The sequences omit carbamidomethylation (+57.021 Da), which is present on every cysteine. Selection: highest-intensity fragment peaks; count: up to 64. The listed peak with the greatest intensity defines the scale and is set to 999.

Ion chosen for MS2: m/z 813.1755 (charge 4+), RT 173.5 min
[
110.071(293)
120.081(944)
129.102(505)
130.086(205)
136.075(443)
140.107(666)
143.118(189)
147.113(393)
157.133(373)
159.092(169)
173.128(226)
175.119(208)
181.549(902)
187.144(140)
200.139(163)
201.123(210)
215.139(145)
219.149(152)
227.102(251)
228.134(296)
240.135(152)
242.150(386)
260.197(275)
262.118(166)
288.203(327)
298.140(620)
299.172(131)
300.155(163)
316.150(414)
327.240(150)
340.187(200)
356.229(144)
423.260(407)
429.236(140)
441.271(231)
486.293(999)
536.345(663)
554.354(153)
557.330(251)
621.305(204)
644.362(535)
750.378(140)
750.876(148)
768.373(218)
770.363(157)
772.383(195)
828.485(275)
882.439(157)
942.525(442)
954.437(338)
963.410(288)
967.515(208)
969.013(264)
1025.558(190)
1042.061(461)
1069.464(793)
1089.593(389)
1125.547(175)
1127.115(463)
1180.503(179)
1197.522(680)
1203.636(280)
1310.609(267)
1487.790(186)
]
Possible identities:
1. QKVEGTEPTTAFNLFVGNLNFNK[Propionyl]SAPELK, 40%
2. something else, 60%
Neutral mass: 3248.673 Da
Fragment ions: y4 at 486.293, b2-H2O²⁺ at 120.081, internal APE at 298.140, y6 at 644.362, y1-H2O at 129.102, y8 at 942.525, y1 at 147.113, y9 at 1089.593, y10 at 1203.636, y2 at 260.197, y7 at 828.485, y5 at 557.330, y1-NH3 at 130.086, internal PEL at 340.187, b7 at 772.383, y13 at 1487.790, b11-NH3 at 1125.547, internal PTT at 300.155, b2-NH3 at 240.135, b14-NH3²⁺ isotope at 750.876, b3 at 356.229, b14-NH3²⁺ at 750.378

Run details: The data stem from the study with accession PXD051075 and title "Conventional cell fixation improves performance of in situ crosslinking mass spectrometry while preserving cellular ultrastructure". Species in the dataset: Escherichia coli and Homo sapiens. Recorded for this sample: strain: A549; material: cells; treatment: no fixation; dose: 1 mM labeling reagent; time: 30 min labeling; medium: Ham's F-12K with 10% FBS. Digestion was done with trypsin. Run on Orbitrap Eclipse, fragmented with HCD.